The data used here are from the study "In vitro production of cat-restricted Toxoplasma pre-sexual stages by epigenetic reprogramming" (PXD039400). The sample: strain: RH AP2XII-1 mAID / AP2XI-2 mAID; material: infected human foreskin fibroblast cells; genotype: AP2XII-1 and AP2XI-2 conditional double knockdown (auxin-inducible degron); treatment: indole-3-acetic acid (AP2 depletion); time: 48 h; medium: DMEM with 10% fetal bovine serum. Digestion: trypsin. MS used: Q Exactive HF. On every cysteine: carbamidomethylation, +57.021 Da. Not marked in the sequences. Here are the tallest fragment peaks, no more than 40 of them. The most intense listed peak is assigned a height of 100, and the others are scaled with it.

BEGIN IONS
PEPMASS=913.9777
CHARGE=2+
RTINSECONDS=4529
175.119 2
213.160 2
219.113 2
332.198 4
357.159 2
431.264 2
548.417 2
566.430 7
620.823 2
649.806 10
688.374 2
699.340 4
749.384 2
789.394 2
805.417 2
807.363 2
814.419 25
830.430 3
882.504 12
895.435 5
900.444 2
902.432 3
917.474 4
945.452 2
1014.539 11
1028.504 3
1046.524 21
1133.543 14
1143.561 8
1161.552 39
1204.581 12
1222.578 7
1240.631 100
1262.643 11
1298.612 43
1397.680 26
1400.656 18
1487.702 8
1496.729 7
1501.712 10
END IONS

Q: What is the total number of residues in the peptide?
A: Residue count: 17.

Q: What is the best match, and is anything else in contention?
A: IVLTCPEVTPTAAGQNR (firm)

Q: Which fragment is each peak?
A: y1+ (175.12), b2+ (213.16), y12++ (620.82), y8+ (814.42), y10+ (1014.54), y11+ (1143.56), y12+ (1240.63), y13+ (1400.66), y14+ (1501.71)
Probably mixed in: FALVVHDEQTSNQALR [z=2] - b2+ (219.11), b3+ (332.20), b4+ (431.26), y6+ (688.37), y9+ (1046.52), y10+ (1161.55), y11+ (1298.61), y12+ (1397.68)